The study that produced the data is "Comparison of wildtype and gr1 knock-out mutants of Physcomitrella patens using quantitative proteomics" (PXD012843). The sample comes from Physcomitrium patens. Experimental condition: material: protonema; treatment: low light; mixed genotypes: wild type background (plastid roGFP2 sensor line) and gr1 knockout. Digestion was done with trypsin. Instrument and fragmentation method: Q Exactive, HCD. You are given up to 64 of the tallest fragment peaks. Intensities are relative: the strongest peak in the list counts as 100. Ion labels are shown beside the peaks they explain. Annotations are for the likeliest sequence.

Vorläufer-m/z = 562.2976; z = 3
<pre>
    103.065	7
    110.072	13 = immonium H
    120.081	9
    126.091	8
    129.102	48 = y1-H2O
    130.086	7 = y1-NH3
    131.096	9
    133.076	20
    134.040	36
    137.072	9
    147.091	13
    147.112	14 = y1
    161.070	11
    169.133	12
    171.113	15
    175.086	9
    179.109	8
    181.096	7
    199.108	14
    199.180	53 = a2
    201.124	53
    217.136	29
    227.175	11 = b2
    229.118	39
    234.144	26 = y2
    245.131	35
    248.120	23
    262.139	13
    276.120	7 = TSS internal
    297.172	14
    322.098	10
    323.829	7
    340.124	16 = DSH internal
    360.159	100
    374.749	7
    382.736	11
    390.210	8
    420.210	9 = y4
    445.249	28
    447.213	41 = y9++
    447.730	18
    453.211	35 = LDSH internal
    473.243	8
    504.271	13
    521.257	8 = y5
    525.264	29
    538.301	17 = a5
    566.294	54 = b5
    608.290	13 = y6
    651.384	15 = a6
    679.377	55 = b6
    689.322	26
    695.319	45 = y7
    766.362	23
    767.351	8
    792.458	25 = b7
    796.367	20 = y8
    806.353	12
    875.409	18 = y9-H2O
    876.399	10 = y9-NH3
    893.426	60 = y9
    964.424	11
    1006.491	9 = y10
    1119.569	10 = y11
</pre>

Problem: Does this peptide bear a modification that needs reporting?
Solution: No, none.

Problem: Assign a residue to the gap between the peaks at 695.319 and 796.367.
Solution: A gap of 101.048 fits threonine (T), residue mass 101.048.

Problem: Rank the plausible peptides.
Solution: LLDSHLIPTSSTGESK [very strong, 99%]

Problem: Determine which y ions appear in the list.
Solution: y1, y2, y4, y5, y6, y7, y8, y9, y10 and y11.